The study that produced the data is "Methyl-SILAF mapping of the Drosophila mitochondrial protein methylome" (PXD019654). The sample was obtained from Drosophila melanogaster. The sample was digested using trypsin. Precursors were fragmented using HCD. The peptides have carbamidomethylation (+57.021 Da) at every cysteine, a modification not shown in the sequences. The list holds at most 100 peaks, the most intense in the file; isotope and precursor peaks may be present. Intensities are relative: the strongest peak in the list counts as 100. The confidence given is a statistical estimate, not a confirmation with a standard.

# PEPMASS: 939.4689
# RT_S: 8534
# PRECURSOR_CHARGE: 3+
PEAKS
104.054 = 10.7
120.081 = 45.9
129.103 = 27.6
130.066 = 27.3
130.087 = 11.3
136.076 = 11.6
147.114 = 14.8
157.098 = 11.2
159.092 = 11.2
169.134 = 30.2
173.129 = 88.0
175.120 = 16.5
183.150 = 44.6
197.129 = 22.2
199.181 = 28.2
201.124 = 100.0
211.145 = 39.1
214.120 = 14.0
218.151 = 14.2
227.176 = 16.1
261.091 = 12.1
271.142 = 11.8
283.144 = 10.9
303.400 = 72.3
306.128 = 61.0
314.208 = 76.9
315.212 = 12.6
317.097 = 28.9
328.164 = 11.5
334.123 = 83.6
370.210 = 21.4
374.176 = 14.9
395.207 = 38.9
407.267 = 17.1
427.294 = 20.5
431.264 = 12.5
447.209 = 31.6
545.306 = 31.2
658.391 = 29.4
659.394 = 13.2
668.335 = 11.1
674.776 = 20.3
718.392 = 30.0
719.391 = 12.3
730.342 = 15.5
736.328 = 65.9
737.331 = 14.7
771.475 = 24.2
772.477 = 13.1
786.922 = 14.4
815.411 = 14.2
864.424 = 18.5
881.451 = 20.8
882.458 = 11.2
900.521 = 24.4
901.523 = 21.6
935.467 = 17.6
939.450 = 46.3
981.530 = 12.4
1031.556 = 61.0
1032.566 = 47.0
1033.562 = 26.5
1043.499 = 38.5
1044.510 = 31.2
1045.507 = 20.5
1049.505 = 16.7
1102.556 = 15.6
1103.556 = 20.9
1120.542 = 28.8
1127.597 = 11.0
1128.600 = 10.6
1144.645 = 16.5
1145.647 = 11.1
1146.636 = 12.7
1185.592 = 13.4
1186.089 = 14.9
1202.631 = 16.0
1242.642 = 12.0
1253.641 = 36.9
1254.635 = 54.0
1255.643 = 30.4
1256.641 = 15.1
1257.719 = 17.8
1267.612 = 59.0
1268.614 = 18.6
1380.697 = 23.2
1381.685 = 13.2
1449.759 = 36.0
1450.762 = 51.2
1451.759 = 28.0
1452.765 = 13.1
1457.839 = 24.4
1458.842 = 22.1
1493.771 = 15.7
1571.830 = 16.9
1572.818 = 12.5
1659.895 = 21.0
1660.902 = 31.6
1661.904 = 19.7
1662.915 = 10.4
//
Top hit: M(ox)WISNSDVAGVFLIFANAKPEDGYR - confident
Chemical formula: C128H190N32O38S
Error: +7.4 ppm
Cleavages seen: 12 of 24
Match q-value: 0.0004
Order not shown by the fragments: M1-W2, S4-F12, P20-D22, G23-Y24
Assignments:
y1 175.120
y3 395.207
y6 736.328
y7 864.424
y8 935.467
y9 1049.505
y10 1120.542
y11 1267.612
y12 1380.697
y13 1493.771
y22++ 1185.592
b2 334.123
b3 447.209
a2 306.128
Imm-M 104.054
Imm-F 120.081
Imm-Y 136.076
Imm-W 159.092
y6 M+1 737.331
y22++ M+1 1186.089
y11 M+1 1268.614